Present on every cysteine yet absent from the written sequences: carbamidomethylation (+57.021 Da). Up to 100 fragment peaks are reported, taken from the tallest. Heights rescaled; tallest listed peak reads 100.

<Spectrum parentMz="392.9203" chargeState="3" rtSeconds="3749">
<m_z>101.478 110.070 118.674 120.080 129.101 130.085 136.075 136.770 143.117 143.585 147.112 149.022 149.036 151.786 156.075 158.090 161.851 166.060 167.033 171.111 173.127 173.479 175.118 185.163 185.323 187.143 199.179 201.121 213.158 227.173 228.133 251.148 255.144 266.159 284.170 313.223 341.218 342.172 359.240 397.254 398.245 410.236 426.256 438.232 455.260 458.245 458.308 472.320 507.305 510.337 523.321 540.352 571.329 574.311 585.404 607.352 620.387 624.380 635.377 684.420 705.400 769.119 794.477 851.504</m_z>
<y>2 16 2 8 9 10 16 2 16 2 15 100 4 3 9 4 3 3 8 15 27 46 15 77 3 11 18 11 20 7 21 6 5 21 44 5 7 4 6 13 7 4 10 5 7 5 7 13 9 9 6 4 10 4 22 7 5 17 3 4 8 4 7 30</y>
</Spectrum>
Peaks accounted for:
147.112 → y1 +K
284.170 → y2 +H
397.254 → y3 +I
510.337 → y4 +L
624.380 → y5 +N
794.477 → y7 +GL
851.504 → y8 +G
426.256 → y8(2+)
213.158 → b2 +VI
129.101 → y1-H2O
130.085 → y1-NH3
266.159 → y2-H2O
607.352 → y5-NH3
507.305 → b10-NH3(2+)
185.163 → a2
228.133 → LGG internal
341.218 → LNL internal
110.070 → immonium H
First choice: VILGGLNLIHK
Estimated probability: 0.99
Mods: none
Chemical formula: C55H97N15O13
Theoretical neutral mass: 1175.7390 Da
Matched intensity: 42%
Measured neutral mass: 1175.739 Da
Residues whose order the peaks leave open: V1-I2, G5-L6

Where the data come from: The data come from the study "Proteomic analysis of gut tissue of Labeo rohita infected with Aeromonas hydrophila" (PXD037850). This sample is of Labeo rohita origin. SDS lysis, FASP trypsin digestion, C18 tip cleanup; 1 ug peptides on Easy-nLC 1200 with Orbitrap Fusion, 120 min gradient, DDA, label-free quantification. The sample: material: intestine tissue; treatment: vehicle (PBS injection); time: 48 hours post infection. For digestion, trypsin was used. The measurements used Orbitrap Fusion as the mass spectrometer and HCD for fragmentation.